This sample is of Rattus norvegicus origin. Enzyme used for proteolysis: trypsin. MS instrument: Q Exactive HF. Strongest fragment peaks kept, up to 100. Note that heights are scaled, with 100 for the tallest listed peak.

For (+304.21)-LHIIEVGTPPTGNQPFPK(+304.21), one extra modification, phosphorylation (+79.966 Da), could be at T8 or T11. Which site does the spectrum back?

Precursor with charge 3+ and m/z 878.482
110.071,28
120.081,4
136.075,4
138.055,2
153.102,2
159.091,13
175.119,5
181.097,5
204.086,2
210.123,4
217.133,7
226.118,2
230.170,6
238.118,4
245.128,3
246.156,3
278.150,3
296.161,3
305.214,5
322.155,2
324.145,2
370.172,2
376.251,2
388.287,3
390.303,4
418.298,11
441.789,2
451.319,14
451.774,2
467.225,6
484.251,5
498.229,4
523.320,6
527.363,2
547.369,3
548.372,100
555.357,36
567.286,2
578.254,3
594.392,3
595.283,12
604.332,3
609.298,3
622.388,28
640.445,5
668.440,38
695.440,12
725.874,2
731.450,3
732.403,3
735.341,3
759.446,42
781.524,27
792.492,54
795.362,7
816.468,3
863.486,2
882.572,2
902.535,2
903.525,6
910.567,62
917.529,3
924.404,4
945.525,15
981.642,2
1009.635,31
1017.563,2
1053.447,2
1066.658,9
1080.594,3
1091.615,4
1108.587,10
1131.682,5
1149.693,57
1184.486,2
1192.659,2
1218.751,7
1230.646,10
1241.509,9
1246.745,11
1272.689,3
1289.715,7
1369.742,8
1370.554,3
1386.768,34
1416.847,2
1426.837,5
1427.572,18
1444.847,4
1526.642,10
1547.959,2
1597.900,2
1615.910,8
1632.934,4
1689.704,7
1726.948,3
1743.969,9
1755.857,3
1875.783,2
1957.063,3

The modification must be on T8, not on T11, to fit y8 at 1192.659, y9 at 1289.715 and y10 at 1386.768. T8 is the site: (+304.21)-LHIIEVGT(+79.97)PPTGNQPFPK(+304.21).

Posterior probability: 99%
Assignments: immonium H (110.071), immonium F (120.081), internal PF-CO (217.133), internal QP (226.118), internal PF (245.128), internal PPT-H2O (278.150), internal PPT (296.161), intact tag (305.214), internal PTGN (370.172), a1 (390.303), b1 (418.298), y1 (451.319), internal PPTGN (467.225), internal PTGNQ (498.229), a2 (527.363), y2 (548.372), b2 (555.357), internal PPTGNQ (595.283), a3 (640.445), b3 (668.440), y3 (695.440), b4 (781.524), y4 (792.492), a5 (882.572), y5-NH3 (903.525), b5 (910.567), a6 (981.642), b6 (1009.635), y6-NH3 (1017.563), b7 (1066.658), y7 (1091.615), b8-H3PO4 (1149.693), y8 (1192.659), b9-H3PO4 (1246.745), y9-NH3 (1272.689), y9 (1289.715), y10-NH3 (1369.742), y10 (1386.768), b11-H3PO4 (1444.847), b13-H3PO4 (1615.910), b14-H3PO4 (1743.969)
Likely also present: (+304.21)-AFVHWYVGEGMEEGEFSEAR/3 at m/z 878.75, with y1 (175.119), y2 (246.156), b2 (523.320), y5 (609.298), b3 (622.388), b4 (759.446), y7 (795.362), y8 (924.404), b5 (945.525), y9 (1053.447), b6 (1108.587), y10 (1184.486), y11 (1241.509), y12 (1370.554), y13 (1427.572), y14 (1526.642), y15 (1689.704), y16 (1875.783)